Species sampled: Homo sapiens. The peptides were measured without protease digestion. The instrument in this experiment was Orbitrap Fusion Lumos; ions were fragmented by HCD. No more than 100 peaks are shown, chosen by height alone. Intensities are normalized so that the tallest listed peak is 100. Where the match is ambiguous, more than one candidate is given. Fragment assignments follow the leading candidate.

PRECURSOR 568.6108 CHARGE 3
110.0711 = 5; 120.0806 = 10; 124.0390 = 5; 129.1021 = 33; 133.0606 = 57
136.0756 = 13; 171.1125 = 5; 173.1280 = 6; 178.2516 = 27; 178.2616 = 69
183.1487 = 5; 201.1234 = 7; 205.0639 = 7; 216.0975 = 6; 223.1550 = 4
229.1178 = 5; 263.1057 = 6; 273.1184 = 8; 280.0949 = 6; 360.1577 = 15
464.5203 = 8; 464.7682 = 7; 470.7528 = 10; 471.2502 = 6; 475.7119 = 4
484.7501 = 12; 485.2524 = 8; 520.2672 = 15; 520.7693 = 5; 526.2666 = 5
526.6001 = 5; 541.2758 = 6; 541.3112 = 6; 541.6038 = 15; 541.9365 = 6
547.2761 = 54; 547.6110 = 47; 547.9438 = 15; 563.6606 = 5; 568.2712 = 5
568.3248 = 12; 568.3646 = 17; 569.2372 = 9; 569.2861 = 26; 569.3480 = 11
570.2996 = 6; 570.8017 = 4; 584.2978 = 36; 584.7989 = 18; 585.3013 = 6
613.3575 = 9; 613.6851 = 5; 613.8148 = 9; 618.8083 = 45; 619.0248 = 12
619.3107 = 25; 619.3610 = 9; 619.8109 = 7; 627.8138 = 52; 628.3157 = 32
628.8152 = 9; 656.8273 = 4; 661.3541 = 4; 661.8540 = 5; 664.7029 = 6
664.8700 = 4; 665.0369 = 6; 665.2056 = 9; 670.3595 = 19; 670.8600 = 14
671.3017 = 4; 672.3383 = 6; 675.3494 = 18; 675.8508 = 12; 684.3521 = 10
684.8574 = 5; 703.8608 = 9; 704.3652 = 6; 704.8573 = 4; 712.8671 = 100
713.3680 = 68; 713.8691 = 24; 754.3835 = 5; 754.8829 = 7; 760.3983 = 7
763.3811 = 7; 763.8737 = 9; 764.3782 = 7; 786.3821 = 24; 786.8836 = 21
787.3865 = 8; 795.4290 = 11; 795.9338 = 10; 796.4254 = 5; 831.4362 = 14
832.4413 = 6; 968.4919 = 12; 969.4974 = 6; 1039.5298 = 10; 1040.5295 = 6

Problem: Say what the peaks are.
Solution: 133.0606 is y1 +N; 280.0949 is y2 +M[Oxidation]; 229.1178 is b2 +LD; 760.3983 is b6; 831.4362 is b7 +A; 968.4919 is b8 +H; 484.7501 is b8++; 1039.5298 is b9 +A; 520.2672 is b9++; 584.2978 is b10++ +Q; 627.8138 is b11++ +S; 684.3521 is b12++ +I; 712.8671 is b13++ +G; 786.3821 is b14++ +M[Oxidation]; 216.0975 is y2-CH4SO; 273.1184 is y3-CH4SO; 618.8083 is b11-H2O++; 675.3494 is b12-H2O++; 703.8608 is b13-H2O++; 201.1234 is a2; 547.2761 is parent-CH4SO+++; 171.1125 is int(IG); 205.0639 is int(GM[Oxidation]); 110.0711 is H immonium; 120.0806 is F immonium; 485.2524 is b8++ 13C; 520.7693 is b9++ 13C; 547.6110 is parent-CH4SO+++ 13C; 547.9438 is parent-CH4SO+++ 13C2; 584.7989 is b10++ 13C; 585.3013 is b10++ 13C2; 619.3107 is b11-H2O++ 13C; 619.8109 is b11-H2O++ 13C2; 628.3157 is b11++ 13C; 628.8152 is b11++ 13C2; 675.8508 is b12-H2O++ 13C; 684.8574 is b12++ 13C; 704.3652 is b13-H2O++ 13C; 713.3680 is b13++ 13C; 713.8691 is b13++ 13C2; 786.8836 is b14++ 13C; 787.3865 is b14++ 13C2; 832.4413 is b7 13C; 969.4974 is b8 13C; 1040.5295 is b9 13C

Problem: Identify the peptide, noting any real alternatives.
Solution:
1. LDVFREAHAQSIGM[Oxidation]N (almost certain)

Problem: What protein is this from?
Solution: DNA replication licensing factor MCM3 (MCM3, P25205), residues 752 to 766.

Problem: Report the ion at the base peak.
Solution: m/z 712.8671 is b13++: the first 13 residues (LDVFREAHAQSIG), charge 2+.

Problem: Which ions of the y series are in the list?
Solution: y1 and y2.